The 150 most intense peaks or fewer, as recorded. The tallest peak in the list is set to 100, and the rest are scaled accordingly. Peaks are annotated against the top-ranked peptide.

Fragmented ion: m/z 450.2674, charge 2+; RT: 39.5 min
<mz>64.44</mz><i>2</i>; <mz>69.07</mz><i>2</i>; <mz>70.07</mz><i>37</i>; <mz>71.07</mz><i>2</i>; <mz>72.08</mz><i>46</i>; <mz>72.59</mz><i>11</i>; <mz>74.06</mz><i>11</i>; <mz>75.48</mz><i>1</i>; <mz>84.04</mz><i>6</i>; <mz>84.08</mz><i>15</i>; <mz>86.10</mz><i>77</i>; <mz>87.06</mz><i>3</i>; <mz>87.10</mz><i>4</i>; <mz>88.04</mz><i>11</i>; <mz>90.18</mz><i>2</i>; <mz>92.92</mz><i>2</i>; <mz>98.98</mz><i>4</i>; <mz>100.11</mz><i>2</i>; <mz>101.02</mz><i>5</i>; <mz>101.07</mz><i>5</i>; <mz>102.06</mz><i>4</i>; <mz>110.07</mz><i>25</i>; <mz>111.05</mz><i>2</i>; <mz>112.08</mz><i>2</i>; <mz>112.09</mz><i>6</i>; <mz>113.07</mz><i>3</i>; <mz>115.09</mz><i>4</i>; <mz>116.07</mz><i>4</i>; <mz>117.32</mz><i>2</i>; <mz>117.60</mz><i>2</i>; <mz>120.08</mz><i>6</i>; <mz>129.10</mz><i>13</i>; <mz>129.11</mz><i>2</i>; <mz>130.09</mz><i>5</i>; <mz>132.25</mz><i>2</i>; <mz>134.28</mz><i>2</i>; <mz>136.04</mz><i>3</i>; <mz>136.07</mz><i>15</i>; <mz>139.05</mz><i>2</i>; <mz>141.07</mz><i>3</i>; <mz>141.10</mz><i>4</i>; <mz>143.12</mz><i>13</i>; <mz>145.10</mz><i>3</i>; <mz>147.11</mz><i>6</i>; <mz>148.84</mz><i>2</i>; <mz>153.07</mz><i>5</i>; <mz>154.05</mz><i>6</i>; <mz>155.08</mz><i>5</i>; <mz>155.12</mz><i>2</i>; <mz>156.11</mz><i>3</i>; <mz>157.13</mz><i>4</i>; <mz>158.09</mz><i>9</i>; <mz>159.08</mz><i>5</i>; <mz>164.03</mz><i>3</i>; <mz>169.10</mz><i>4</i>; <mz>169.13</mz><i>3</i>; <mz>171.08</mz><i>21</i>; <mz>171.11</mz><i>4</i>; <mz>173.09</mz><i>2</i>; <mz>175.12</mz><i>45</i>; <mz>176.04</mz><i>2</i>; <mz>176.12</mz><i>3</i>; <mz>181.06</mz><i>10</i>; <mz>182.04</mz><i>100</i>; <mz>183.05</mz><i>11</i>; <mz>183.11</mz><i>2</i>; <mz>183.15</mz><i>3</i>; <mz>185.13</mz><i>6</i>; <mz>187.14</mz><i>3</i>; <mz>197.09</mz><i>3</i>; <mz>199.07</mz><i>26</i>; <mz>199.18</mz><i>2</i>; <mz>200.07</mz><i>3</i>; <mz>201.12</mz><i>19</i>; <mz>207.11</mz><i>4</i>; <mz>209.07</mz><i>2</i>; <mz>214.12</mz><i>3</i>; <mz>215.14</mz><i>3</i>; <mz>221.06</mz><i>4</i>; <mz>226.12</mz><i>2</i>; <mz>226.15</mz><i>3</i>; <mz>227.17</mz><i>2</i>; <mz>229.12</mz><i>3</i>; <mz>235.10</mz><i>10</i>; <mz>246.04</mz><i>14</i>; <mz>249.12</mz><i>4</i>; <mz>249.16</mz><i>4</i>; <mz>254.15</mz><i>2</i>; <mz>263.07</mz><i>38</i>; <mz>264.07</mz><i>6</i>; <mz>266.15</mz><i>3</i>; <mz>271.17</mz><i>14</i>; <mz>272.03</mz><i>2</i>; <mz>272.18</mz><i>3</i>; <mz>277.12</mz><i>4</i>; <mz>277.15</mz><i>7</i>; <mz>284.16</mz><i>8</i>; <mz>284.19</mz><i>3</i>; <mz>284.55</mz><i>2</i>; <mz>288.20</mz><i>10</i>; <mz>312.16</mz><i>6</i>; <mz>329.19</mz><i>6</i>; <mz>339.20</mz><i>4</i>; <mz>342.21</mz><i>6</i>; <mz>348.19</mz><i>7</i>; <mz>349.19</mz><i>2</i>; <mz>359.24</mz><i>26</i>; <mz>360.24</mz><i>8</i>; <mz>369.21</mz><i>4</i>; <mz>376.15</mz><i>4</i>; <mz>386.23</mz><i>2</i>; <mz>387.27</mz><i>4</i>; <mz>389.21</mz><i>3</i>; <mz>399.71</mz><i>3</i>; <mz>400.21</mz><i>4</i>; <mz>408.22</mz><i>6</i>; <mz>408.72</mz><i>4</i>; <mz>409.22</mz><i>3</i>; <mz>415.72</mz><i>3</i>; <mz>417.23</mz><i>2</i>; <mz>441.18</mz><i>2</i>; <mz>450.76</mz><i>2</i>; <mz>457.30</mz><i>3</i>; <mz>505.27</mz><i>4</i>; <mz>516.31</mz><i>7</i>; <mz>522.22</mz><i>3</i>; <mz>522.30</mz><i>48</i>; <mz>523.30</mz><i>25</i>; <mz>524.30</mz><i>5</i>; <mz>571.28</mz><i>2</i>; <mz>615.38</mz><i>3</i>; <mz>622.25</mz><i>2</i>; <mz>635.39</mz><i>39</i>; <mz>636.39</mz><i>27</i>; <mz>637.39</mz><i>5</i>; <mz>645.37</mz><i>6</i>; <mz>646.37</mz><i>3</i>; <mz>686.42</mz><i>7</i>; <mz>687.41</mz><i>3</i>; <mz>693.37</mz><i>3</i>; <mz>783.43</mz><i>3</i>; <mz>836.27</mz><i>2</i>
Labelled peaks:
y1 +R	175.12
y2 +L	288.20
y3 +V	387.27
y4 +E	516.31
y6 +GL	686.42
b2 +VN	214.12
y1-NH3	158.09
y2-NH3	271.17
y7-NH3	783.43
b2-NH3	197.09
imm(V)	72.08
imm(E-H2O)	84.04
imm(L/I)	86.10
imm(N)	87.06
imm(E)	102.06
imm(R-NH3)	112.09
imm(L/I) isotope	87.10
y1 isotope	176.12
y2-NH3 isotope	272.18
Candidates, best first:
  VNGLEVLR | fairly confident, 95%
Formula: C39H70N12O12
Calculated monoisotopic mass: 898.5236 Da
Error: -3.7 ppm
Explained intensity: 22%
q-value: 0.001
From protein: Signal transduction response regulator, receiver domain (NITMOv2_0154, A0A0K2G6V8)
Taxon: Nitrospira moscoviensis
Neutral mass: 898.520 Da

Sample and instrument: Organism(s): Nitrospira moscoviensis. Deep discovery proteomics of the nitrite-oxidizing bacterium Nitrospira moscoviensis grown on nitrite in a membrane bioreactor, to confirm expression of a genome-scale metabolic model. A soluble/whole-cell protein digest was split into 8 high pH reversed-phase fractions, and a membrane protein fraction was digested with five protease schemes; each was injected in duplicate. Experimental condition: run type: fraction series; strain: M-1; genome: NZ_CP011801.1; material: cells; medium: NOB mineral salts medium with nitrite; setting: membrane bioreactor, steady state; extract: soluble protein fraction, high pH reversed-phase fractionated; fraction: high pH fraction 4. Protein cleavage by trypsin. Spectra were acquired on Q Exactive.